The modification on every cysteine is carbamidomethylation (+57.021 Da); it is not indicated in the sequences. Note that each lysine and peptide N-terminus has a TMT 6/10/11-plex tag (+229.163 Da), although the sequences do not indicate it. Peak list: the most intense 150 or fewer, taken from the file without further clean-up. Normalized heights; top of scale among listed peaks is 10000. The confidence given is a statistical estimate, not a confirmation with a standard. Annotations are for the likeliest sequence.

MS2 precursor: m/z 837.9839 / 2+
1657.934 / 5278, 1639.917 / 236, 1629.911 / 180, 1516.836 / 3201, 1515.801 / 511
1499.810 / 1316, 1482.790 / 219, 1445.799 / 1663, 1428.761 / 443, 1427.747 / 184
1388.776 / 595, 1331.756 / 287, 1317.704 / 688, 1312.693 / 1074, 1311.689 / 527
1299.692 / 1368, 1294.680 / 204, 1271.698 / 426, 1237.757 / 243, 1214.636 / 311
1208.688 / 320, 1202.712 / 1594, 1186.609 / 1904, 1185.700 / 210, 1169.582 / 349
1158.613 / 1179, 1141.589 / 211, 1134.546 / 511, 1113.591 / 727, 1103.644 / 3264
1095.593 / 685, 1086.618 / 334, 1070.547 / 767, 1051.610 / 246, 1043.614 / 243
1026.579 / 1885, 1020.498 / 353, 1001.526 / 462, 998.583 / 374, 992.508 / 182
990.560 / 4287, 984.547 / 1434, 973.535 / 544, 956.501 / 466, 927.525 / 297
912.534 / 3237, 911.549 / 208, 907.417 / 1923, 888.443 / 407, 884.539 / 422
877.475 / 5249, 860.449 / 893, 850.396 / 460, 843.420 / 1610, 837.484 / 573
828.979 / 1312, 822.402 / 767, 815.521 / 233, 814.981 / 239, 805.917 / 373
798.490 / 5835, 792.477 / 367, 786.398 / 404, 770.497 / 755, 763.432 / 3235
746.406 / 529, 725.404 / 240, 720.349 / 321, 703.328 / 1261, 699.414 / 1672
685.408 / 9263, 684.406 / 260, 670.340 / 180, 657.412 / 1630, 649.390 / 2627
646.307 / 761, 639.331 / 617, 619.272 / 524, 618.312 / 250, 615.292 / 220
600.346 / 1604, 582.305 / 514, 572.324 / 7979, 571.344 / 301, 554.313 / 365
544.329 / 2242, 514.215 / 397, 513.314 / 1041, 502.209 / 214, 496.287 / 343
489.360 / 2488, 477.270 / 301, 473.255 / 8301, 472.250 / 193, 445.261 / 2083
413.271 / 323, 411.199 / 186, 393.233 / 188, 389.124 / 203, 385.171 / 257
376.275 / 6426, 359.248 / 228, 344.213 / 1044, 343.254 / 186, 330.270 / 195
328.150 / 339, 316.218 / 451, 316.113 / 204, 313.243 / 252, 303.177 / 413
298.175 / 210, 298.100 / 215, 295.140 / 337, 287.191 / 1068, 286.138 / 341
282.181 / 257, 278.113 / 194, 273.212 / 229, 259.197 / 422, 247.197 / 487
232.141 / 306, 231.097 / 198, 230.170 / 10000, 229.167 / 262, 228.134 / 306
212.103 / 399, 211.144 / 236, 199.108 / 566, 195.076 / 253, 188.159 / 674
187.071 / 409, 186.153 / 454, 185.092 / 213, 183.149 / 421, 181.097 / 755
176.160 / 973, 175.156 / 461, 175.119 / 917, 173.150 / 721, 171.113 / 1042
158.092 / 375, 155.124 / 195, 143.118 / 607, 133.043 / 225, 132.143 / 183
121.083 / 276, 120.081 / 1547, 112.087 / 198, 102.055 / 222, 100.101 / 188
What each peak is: y1 +K 376.275; y2 +L 489.360; y3 +C 649.390; y4 +N 763.432; y5 +N 877.475; y6 +L 990.560; y7 +L 1103.644; y8 +V 1202.712; y9 +E 1331.756; y10 +G 1388.776; b1 +G 287.191; b2 +G 344.213; b3 +E 473.255; b4 +V 572.324; b5 +L 685.408; b6 +L 798.490; b7 +N 912.534; b8 +N 1026.579; b9 +C 1186.609; b10 +L 1299.692; y1-NH3 359.248; y4-NH3 746.406; y5-NH3 860.449; y6-NH3 973.535; y7-NH3 1086.618; b4-H2O 554.313; b9-NH3 1169.582; a1 259.197; a2 316.218; a3 445.261; a4 544.329; a5 657.412; a6 770.497; a7 884.539; a8 998.583; a9 1158.613; a10 1271.698; p-H2O 2+ 828.979; internal-GE 187.071; internal-LN 228.134; internal-GEV 286.138; internal-NNC 389.124; internal-LNNC 502.209; immonium E 102.055; immonium C(cam) 133.043; tag ion 230.170
Putative peptide: GGEVLLNNCLK
Match probability: 99%
Competing matches: none
Modified residues: only the fixed ones
Mass error: -0.5 ppm
Explained intensity: 63%
Backbone bonds with an ion: 10 of 10
Measured neutral mass: 1673.953 Da
Residues whose order the peaks leave open: none

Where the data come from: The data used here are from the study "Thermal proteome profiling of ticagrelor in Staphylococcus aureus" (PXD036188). Origin (species): Staphylococcus aureus. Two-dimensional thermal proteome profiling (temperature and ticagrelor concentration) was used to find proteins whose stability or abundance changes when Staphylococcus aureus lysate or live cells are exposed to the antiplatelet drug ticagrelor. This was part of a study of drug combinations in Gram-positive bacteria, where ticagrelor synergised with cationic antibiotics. The sample: tmt mix: ticagrelor doses and temperatures (2D thermal proteome profiling). Protease for the digest: trypsin. The mass spectrometer used for acquisition was Q Exactive.